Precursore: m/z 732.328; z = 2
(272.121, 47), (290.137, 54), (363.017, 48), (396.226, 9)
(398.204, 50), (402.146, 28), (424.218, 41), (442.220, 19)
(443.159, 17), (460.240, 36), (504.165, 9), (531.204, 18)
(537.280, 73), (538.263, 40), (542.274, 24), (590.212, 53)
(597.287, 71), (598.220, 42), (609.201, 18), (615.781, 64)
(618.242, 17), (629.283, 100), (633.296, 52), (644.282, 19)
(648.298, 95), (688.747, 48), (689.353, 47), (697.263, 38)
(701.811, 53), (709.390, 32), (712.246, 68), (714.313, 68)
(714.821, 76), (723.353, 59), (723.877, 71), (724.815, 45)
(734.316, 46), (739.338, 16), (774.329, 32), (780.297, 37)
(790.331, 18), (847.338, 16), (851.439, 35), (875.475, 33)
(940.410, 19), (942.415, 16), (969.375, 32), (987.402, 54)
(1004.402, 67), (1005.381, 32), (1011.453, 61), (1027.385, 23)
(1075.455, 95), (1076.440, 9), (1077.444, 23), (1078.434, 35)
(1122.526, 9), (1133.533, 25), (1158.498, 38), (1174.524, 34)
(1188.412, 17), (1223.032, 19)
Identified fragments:
542.274: y4
1004.402: y8
1075.455: y9
1174.524: y10
290.137: b3
460.240: b5
987.402: y8-NH3
1011.453: y9-CH4SO
629.283: y11-H2O++
272.121: b3-H2O
644.282: b7-NH3
790.331: b8-H2O
Best match: STTVANSM(ox)NYMTK [75%]; alternatively STTVANSMNYM(ox)TK [10%]
Too few site-determining ions to place the modification firmly.

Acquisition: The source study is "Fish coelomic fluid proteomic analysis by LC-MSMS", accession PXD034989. Peptides were generated by digestion with trypsin. The instrument was timsTOF Pro.